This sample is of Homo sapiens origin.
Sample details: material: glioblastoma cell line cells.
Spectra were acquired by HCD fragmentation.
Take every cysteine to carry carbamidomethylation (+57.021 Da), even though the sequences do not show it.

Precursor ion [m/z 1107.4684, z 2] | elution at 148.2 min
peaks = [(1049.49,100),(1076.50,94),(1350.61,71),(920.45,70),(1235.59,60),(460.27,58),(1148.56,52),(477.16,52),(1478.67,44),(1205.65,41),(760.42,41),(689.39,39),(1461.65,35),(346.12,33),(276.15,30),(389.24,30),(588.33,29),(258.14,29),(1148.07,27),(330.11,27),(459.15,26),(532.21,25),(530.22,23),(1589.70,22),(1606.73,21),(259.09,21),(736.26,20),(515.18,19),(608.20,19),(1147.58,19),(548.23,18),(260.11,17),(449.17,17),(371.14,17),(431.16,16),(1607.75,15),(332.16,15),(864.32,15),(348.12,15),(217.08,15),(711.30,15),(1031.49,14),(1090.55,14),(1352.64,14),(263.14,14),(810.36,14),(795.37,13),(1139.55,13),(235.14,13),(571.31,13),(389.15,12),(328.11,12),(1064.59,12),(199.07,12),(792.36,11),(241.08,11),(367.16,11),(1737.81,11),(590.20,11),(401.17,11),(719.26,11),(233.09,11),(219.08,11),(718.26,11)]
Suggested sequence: MSEEMQQDSVECATQALEK (0.99)
Modifications: only the fixed ones | Elemental formula: C87H144N24O37S3 | Precursor mass error: -2.9 ppm | Source protein: Dynein light chain 1, cytoplasmic (DYNLL1, P63167) | Location: 13-31 | Taxon: Homo sapiens | Observed mass: 2212.922 Da | Order taken from the database: M1-S2, E18-K19
Fragment ions: 1049.49: y9 | 1350.61: y12 | 920.45: y8 | 1235.59: y11 | 460.27: y4 | 1148.56: y10 | 477.16: b4 | 1478.67: y13 | 760.42: y7 | 689.39: y6 | 1461.65: y13-NH3 | 346.12: int. SEE | 276.15: y2 | 389.24: y3 | 588.33: y5 | 258.14: y2-H2O | 330.11: b3-H2O | 459.15: b4-H2O | 1589.70: y14-NH3 | 1606.73: y14 | 259.09: int. EE | 736.26: b6 | 608.20: b5 | 260.11: int. MQ | 449.17: a4 | 864.32: b7 | 348.12: b3 | 217.08: int. SE | 1031.49: y9-H2O | 571.31: y5-NH3 | 328.11: int. SEE-H2O | 199.07: int. SE-H2O | 241.08: int. EE-H2O | 590.20: b5-H2O | 219.08: b2 | 718.26: b6-H2O